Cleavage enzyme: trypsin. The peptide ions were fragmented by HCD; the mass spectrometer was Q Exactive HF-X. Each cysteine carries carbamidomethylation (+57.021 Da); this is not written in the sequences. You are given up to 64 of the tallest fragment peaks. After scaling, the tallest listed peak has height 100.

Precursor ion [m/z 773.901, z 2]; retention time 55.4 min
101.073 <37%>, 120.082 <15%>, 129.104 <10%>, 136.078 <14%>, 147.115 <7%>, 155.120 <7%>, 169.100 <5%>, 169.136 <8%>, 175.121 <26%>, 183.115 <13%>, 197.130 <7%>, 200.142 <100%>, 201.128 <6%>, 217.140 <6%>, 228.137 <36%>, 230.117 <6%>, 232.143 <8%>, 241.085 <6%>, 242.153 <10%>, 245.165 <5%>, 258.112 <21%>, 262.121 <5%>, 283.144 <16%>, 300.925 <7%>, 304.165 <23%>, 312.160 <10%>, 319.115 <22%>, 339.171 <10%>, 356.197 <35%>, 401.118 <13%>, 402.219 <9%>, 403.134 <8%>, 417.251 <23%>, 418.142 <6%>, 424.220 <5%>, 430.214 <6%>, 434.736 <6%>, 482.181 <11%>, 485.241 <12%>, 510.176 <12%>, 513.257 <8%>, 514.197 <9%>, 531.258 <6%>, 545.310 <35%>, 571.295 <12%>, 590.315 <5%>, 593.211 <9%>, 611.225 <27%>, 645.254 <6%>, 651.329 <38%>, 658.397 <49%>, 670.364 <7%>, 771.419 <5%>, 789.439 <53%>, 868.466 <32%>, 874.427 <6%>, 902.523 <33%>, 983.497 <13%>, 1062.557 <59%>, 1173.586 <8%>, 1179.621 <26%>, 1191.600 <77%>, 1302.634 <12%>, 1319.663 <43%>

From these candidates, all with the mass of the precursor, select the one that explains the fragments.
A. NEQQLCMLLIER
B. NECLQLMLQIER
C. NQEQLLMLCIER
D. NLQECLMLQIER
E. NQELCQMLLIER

D, i.e. NLQECLMLQIER. Matching the b and y ions to the spectrum gives 3 for A, 8 for B, 3 for C, 13 for D and 7 for E.

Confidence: 99%
What each peak is: imm Q 101.073, y1 175.121, a2 200.142, b2 228.137, internal QE-CO 230.117, internal LQ 242.153, internal QE 258.112, y2 304.165, b3-NH3 339.171, b3 356.197, y3 417.251, internal QEC 418.142, b4 485.241, y4 545.310, y10-H2O 2+ 651.329, y5 658.397, y6 789.439, y7 902.523, y8 1062.557, y9-H2O 1173.586, y9 1191.600, y10-NH3 1302.634, y10 1319.663